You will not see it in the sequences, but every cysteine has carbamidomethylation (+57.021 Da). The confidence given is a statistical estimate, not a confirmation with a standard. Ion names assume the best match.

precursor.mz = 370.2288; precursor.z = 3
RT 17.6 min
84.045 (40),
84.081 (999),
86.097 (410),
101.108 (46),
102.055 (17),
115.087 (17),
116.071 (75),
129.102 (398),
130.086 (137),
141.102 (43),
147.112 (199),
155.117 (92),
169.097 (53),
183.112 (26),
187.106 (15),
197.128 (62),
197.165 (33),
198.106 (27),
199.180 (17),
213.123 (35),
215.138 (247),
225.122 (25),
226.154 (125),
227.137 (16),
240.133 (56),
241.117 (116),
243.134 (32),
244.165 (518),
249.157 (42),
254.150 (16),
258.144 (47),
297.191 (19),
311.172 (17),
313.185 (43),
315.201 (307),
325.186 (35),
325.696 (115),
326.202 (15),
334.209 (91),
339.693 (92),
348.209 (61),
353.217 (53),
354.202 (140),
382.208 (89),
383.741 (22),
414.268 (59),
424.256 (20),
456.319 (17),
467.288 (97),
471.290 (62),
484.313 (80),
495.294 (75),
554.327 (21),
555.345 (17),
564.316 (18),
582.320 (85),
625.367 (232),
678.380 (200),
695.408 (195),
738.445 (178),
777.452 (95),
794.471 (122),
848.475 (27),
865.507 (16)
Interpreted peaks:
84.045: imm. E-18
84.081: imm. K-17
86.097: imm. L/I
101.108: a1
102.055: imm. E
129.102: y1-18
130.086: y1-17
141.102: int. AP-28
147.112: y1
169.097: int. AP
215.138: int. EI-28
225.122: int. EI-18
226.154: y2-18
227.137: y2-17
240.133: b2-18
241.117: b2-17
243.134: int. EI
244.165: y2
258.144: b2
297.191: y3-18
311.172: int. AT(-h2o)GV
313.185: y7(2+)
315.201: y3
325.186: int. LAT(-h2o)G
339.693: b7-17(2+)
348.209: b7(2+)
353.217: b3-18
354.202: b3-17
414.268: y4
424.256: b9-18(2+)
456.319: a4
467.288: b4-17
471.290: y5
484.313: b4
554.327: y6
555.345: b5
625.367: y7
678.380: b7-17
695.408: b7
738.445: y8
777.452: b8-17
794.471: b8
848.475: b9-17
865.507: b9
Plausible peptides:
- KEILAT(-h2o)GVAPK - 90%
Chemical formula: C51H89N13O14
Monoisotopic mass: 1107.6652 Da
Error: -0.6 ppm
Matched intensity: 86%
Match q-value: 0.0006
Protein's organism: Sordaria macrospora
Observed mass: 1107.665 Da

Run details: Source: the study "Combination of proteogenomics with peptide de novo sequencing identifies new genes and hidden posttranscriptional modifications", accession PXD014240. The analysed material came from Sordaria macrospora. Conditions of this sample: strain: R19027 (wild type); genotype: wild type; genome: PRJNA391581; material: mycelium; time: 7 days; medium: BMM liquid medium; method: trypsin digestion, pH 8. Protein digestion was performed with trypsin.